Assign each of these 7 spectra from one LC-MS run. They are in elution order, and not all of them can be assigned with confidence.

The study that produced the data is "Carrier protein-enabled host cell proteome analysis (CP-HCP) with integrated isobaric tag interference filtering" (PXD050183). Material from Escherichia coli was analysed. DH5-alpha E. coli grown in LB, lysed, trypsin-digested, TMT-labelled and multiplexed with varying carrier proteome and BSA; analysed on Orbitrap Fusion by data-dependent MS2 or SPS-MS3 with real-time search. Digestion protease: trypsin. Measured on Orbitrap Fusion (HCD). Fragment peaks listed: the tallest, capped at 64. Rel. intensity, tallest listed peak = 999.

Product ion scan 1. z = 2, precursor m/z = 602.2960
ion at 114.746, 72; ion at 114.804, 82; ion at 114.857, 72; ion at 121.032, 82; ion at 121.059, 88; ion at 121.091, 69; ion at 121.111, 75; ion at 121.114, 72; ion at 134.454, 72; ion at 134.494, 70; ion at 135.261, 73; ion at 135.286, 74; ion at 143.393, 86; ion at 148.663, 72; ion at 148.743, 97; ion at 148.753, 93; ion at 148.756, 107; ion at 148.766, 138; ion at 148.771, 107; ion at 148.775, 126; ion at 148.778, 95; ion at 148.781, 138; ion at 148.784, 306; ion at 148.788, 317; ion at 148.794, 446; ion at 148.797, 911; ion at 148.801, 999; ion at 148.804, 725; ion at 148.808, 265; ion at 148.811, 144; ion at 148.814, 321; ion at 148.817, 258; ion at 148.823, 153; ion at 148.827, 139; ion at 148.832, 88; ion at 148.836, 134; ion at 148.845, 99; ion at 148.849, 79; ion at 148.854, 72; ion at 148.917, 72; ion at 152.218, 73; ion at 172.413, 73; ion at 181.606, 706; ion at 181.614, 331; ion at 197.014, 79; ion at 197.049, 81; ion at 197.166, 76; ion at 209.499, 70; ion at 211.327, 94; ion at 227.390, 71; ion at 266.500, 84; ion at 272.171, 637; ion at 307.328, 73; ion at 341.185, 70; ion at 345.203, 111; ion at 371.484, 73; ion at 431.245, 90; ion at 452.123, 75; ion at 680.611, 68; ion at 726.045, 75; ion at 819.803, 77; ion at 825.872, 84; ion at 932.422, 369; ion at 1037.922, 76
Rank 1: unidentified

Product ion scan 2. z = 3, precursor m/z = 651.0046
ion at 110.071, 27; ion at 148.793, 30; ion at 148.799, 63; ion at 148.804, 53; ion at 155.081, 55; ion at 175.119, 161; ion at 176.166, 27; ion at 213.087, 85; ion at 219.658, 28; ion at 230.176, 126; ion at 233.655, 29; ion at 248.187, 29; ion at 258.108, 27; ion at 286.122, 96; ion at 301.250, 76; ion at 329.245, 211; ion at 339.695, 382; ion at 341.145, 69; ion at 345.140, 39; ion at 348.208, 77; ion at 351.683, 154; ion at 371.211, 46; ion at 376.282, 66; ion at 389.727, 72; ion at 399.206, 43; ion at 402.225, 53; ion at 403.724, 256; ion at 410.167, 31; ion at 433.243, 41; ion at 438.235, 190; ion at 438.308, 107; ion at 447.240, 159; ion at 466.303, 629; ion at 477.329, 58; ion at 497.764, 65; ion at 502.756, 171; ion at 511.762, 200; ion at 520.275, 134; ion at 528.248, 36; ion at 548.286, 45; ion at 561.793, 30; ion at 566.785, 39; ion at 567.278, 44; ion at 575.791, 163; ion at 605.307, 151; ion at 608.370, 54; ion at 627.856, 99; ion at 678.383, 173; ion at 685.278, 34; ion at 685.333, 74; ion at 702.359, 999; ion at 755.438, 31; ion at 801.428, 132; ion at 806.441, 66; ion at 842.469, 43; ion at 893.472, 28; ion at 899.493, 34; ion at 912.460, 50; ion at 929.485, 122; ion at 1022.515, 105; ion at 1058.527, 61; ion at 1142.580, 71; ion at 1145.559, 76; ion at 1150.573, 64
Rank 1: [TMT6plex]-VHPDQSEQVPGMIER
ID confidence: near certain, 99%
Other candidates: n/a
Peaks accounted for: 175.119 y1, 548.286 y4, 605.307 y5, 702.359 y6, 351.683 y6++, 801.428 y7, 929.485 y8, 1058.527 y9, 1145.559 y10, 329.245 b1, 466.303 b2, 233.655 b2++, 678.383 b4, 339.695 b4++, 806.441 b5, 403.724 b5++, 893.472 b6, 447.240 b6++, 1022.515 b7, 511.762 b7++, 1150.573 b8, 575.791 b8++, 685.333 y6-NH3, 912.460 y8-NH3, 438.235 b6-H2O++, 502.756 b7-H2O++, 566.785 b8-H2O++, 567.278 b8-NH3++, 301.250 a1, 438.308 a2, 155.081 internal-PG, 213.087 internal-PD, 258.108 internal-EQ, 286.122 internal-PGM, 341.145 internal-PDQ, 345.140 internal-QSE, 399.206 internal-PGMI, 528.248 internal-PGMIE, 685.278 internal-PDQSEQ, 110.071 H immonium

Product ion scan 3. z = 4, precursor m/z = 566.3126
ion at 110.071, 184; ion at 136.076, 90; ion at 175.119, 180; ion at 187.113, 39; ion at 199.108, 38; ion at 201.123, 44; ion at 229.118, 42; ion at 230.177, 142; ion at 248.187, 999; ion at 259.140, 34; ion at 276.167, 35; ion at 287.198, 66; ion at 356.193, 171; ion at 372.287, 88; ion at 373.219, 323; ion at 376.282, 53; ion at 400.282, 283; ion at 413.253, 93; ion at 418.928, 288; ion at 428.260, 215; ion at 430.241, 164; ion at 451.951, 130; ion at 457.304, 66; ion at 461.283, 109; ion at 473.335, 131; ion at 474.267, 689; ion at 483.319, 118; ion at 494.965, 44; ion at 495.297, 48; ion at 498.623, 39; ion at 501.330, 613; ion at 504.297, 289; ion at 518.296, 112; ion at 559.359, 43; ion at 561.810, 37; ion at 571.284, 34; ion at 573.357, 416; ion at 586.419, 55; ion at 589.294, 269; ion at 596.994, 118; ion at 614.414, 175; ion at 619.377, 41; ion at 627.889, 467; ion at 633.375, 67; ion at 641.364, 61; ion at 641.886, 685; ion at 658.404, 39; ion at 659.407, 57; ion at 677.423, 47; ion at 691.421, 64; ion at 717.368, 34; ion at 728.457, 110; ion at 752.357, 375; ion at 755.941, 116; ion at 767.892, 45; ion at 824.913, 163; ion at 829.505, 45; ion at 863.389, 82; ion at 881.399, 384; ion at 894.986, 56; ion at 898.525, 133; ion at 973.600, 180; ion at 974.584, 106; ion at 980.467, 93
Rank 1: [TMT6plex]-ARGITINTSHVEYDTPTR with an M+2 precursor
ID confidence: likely, 70%
Other candidates: [TMT6plex]-ARGITIN[Deamidated]TSHVEYDTPTR with an M+1 precursor (long shot, 20%)
Either deamidation, or the instrument picked a heavier isotope.
Peaks accounted for (top candidate): 175.119 y1, 276.167 y2, 373.219 y3, 187.113 y3++, 474.267 y4, 589.294 y5, 752.357 y6, 881.399 y7, 980.467 y8, 457.304 b2, 728.457 b5, 259.140 y2-NH3, 356.193 y3-NH3, 571.284 y5-H2O, 863.389 y7-H2O, 428.260 internal-RGIT, 110.071 H immonium, 136.076 Y immonium

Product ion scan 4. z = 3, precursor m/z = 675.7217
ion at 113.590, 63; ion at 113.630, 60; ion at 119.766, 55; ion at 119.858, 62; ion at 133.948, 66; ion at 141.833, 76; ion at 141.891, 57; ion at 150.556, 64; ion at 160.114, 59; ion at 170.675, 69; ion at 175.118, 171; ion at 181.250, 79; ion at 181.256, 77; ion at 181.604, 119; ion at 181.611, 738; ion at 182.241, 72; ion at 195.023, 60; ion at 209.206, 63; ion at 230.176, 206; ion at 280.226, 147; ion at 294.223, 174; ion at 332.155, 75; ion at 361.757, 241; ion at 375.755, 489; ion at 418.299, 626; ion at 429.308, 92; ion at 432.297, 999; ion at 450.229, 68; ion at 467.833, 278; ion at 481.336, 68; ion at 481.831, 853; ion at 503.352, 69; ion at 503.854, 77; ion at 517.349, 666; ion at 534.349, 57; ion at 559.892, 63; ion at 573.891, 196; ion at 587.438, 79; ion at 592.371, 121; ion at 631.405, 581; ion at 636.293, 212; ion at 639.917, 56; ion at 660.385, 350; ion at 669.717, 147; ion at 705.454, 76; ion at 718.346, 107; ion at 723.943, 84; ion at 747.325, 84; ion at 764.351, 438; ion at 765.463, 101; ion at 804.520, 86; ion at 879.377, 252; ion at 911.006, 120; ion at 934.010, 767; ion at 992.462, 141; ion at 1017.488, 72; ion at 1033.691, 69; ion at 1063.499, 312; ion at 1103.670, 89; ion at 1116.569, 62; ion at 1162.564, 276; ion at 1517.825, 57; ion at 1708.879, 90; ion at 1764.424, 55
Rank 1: [TMT6plex]-K[TMT6plex]YIVALDQGT[Formyl]TSSR
ID confidence: toss-up, 60%
Other candidates: [TMT6plex]-K[TMT6plex]YIVALDQGTT[Formyl]SSR (long shot, 10%); [TMT6plex]-K[TMT6plex]YIVALDQGTTS[Formyl]SR (long shot, 10%); [TMT6plex]-K[TMT6plex]YIVALDQGTTSS[Formyl]R (long shot, 10%)
Positional isomers that this scan does not fully resolve.
Peaks accounted for (top candidate): 175.118 y1, 450.229 y4, 636.293 y6, 764.351 y7, 879.377 y8, 992.462 y9, 1063.499 y10, 1162.564 y11, 587.438 b1, 294.223 b1++, 375.755 b2++, 432.297 b3++, 481.831 b4++, 1033.691 b5, 517.349 b5++, 573.891 b6++, 631.405 b7++, 723.943 b9++, 332.155 y3-NH3, 747.325 y7-NH3, 669.717 p-H2O+++

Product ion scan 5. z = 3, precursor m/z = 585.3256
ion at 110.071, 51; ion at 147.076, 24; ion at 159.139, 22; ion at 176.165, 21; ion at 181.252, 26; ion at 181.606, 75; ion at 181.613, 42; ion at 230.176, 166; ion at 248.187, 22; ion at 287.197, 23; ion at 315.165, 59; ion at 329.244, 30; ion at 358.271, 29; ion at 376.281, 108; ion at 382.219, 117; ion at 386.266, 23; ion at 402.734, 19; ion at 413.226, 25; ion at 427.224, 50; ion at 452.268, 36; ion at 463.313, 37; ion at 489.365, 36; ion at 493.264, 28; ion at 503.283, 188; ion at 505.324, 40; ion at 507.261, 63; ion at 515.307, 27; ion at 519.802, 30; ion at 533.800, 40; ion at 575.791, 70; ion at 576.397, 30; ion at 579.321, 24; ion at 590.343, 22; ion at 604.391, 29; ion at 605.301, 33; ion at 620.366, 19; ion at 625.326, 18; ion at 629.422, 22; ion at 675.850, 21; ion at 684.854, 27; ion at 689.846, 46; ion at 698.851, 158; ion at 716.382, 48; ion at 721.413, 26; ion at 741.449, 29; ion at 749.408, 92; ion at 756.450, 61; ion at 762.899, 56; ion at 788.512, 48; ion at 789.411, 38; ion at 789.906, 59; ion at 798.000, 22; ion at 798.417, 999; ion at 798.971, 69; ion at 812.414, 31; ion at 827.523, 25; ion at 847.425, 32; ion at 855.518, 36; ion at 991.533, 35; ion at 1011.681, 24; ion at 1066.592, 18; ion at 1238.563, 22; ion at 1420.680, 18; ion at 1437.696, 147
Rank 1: [TMT6plex]-GVSFEIEHVEK[TMT6plex] with a sodium ion in place of a proton (+21.982 Da); the site is not settled
ID confidence: very likely, 90%
Other candidates: n/a
Peaks accounted for: 376.281 y1, 505.324 y2, 604.391 y3, 741.449 y4, 503.283 y6++, 684.854 y9++, 287.197 b1, 386.266 b2, 620.366 b4, 749.408 b5, 575.791 b8++, 625.326 b9++, 689.846 b10++, 675.850 y9-H2O++, 358.271 a2, 721.413 a5, 579.321 p-H2O+++, 110.071 H immonium

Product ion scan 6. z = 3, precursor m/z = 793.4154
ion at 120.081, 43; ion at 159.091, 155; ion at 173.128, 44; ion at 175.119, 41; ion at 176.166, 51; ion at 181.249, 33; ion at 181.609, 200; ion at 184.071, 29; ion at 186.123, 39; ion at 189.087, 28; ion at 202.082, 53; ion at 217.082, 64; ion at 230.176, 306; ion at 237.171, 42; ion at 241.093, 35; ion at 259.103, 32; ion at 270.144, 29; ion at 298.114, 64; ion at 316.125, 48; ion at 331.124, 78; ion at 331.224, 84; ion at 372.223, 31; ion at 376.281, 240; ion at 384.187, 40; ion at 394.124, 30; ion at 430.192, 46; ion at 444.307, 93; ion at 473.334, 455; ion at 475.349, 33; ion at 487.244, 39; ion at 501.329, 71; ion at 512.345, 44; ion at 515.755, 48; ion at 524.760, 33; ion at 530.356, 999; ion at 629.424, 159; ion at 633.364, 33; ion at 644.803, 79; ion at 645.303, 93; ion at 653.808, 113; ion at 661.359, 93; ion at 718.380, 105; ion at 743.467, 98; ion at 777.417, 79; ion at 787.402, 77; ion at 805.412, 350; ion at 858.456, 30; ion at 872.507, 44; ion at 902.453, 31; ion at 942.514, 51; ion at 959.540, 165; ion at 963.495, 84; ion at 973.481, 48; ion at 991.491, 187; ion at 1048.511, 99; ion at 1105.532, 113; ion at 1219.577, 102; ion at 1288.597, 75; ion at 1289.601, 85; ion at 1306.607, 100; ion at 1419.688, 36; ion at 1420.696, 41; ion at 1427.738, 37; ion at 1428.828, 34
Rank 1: [TMT6plex]-TLGC[Carbamidomethyl]GSWGGNSISENVGPK[TMT6plex]
ID confidence: near certain, 99%
Other candidates: n/a
Peaks accounted for: 376.281 y1, 473.334 y2, 237.171 y2++, 530.356 y3, 629.424 y4, 743.467 y5, 872.507 y6, 959.540 y7, 787.402 y13++, 331.224 b1, 444.307 b2, 501.329 b3, 661.359 b4, 718.380 b5, 805.412 b6, 991.491 b7, 1048.511 b8, 1105.532 b9, 1219.577 b10, 1306.607 b11, 1419.688 b12, 512.345 y3-H2O, 942.514 y7-NH3, 973.481 b7-H2O, 1288.597 b11-H2O, 1289.601 b11-NH3, 633.364 a4, 777.417 a6, 963.495 a7, 184.071 internal-NS-H2O, 189.087 internal-SE-CO, 202.082 internal-NS, 217.082 internal-SE, 241.093 internal-GNS-H2O, 259.103 internal-GNS, 316.125 internal-GGNS, 331.124 internal-SEN, 159.091 W immonium, 1420.696 b12 isotope

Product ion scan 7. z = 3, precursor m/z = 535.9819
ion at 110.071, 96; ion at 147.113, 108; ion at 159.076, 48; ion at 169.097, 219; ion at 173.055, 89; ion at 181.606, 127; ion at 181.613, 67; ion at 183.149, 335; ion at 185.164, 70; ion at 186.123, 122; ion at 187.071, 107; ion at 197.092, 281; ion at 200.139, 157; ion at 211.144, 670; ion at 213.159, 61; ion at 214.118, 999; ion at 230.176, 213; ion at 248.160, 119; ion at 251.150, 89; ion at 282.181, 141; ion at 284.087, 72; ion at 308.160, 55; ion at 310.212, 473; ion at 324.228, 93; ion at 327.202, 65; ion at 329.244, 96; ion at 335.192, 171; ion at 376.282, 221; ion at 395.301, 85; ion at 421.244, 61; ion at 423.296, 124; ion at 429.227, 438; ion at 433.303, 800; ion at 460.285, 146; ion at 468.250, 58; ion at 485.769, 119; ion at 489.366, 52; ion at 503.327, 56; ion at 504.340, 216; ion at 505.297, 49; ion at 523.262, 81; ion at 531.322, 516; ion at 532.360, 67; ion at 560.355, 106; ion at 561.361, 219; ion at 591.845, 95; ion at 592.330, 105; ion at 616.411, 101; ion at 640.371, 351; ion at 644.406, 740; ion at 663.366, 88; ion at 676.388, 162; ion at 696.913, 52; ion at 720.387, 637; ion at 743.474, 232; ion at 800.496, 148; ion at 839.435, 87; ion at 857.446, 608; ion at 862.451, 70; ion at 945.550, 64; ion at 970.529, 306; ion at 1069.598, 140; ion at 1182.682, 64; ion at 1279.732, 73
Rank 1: [TMT6plex]-VMALVGEN[Deamidated]GAGK[TMT6plex] with an M+1 precursor
ID confidence: very likely, 90%
Other candidates: n/a
Peaks accounted for: 376.282 y1, 433.303 y2, 504.340 y3, 561.361 y4, 676.388 y5, 862.451 y7, 329.244 b1, 460.285 b2, 531.322 b3, 644.406 b4, 743.474 b5, 800.496 b6, 503.327 a3, 616.411 a4